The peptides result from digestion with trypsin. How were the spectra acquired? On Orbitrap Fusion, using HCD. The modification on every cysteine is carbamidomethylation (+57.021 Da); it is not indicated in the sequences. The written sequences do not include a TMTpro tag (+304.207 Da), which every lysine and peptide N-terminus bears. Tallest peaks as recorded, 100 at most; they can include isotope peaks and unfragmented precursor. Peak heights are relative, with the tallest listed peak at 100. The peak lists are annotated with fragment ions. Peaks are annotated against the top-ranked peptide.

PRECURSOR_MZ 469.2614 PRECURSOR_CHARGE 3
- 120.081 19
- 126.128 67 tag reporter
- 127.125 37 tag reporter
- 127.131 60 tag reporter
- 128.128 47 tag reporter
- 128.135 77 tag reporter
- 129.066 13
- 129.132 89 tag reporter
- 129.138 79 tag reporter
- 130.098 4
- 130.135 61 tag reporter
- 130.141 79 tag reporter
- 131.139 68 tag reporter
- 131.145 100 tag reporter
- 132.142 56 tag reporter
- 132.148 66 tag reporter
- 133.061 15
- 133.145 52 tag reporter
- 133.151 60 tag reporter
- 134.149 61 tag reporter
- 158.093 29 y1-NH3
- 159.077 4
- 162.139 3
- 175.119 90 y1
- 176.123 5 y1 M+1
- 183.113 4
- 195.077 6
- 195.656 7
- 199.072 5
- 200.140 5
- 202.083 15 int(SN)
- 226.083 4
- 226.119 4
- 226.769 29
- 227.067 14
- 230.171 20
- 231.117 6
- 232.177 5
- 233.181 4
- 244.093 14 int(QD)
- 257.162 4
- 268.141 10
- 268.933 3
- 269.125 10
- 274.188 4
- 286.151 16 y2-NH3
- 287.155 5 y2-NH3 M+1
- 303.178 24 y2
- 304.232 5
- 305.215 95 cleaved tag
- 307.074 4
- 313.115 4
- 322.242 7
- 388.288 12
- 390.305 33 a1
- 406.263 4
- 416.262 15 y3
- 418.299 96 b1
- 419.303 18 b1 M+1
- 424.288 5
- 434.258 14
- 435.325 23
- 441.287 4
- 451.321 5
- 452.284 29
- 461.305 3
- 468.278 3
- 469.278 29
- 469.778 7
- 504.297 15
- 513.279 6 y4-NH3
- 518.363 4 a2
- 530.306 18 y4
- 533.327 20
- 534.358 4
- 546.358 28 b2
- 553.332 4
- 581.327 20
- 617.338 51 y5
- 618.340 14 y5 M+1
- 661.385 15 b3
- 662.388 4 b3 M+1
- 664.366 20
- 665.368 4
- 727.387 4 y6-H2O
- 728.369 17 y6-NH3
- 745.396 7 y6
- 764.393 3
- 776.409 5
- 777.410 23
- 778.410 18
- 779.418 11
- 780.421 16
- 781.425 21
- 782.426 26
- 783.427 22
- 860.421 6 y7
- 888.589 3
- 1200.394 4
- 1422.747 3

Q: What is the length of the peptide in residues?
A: Residue count: 9.

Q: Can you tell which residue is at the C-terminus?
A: Arginine, written R.

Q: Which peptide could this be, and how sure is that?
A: LQDQSNIQR
Confidence: secure, 99%

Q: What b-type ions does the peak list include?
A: b1, b2 and b3.